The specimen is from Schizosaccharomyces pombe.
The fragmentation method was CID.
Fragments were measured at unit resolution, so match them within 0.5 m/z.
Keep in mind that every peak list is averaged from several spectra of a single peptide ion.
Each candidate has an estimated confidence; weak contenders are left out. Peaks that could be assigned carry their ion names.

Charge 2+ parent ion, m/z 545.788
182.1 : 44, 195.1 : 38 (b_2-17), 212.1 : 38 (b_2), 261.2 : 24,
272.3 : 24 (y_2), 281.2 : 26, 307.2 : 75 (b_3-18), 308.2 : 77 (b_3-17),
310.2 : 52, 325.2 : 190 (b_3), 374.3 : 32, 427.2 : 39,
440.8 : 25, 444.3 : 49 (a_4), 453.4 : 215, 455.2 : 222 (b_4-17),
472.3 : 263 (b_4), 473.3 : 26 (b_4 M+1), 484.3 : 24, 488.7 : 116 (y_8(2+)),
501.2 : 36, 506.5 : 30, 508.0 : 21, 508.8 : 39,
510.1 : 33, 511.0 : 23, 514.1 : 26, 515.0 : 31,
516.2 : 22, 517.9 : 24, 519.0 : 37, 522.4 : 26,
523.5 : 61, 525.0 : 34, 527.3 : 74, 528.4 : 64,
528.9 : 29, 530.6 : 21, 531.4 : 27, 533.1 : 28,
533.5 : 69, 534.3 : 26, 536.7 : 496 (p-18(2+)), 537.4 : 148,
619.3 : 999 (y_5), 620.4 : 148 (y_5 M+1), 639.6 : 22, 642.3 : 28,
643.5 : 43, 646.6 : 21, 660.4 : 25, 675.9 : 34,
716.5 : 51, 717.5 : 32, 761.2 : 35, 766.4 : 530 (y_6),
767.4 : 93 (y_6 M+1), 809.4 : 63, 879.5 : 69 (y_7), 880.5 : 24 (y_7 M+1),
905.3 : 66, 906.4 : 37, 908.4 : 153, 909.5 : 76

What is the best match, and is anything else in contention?
* NPLFPSYPR | secure

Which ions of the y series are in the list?
y2, y5, y6, y7 and y8.